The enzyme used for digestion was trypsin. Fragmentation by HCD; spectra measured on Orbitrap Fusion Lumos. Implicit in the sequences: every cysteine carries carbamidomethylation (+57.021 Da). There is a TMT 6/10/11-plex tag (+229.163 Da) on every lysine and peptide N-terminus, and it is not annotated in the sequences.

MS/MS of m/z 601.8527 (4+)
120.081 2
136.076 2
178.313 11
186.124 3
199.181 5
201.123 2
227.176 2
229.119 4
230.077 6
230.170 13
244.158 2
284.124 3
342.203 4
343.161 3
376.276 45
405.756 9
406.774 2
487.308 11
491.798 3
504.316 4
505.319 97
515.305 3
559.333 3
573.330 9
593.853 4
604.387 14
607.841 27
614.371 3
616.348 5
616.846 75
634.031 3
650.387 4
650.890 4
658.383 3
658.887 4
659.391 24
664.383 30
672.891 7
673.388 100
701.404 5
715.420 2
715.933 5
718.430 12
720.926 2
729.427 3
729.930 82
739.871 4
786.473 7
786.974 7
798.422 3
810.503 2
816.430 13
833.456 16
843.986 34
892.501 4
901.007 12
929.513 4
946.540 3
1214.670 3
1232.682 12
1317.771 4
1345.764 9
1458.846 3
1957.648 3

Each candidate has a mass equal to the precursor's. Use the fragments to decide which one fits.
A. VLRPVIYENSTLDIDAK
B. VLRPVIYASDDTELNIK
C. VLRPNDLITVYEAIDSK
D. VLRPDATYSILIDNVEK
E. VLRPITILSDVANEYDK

Answer: D (VLRPDATYSILIDNVEK). Series b and y, matched ions: 1 for A, 1 for B, 1 for C, 19 for D and 1 for E.

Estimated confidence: near certain
Labelled peaks: imm(Y) = 136.076 | int(IL-CO) = 199.181 | int(SI) = 201.123 | int(IL) = 227.176 | int(ID) = 229.119 | int(DN) = 230.077 | whole tag = 230.170 | y2-H2O(2+) = 244.158 | int(PDA) = 284.124 | int(LID) = 342.203 | int(IDN) = 343.161 | y1 = 376.276 | b5(2+) = 405.756 | y2-H2O = 487.308 | b7(2+) = 491.798 | y2 = 505.319 | b8(2+) = 573.330 | y3 = 604.387 | b9-H2O(2+) = 607.841 | b9(2+) = 616.846 | b10-H2O(2+) = 664.383 | b10(2+) = 673.388 | y4-NH3 = 701.404 | y4 = 718.430 | b11-H2O(2+) = 720.926 | b11(2+) = 729.930 | b12(2+) = 786.473 | b12(2+) isotope = 786.974 | b5 = 810.503 | y5-NH3 = 816.430 | y5 = 833.456 | b13(2+) = 843.986 | b14-NH3(2+) = 892.501 | b14(2+) = 901.007 | y6-NH3 = 929.513 | y6 = 946.540 | b9-H2O = 1214.670 | b9 = 1232.682 | a10 = 1317.771 | b10 = 1345.764 | b11 = 1458.846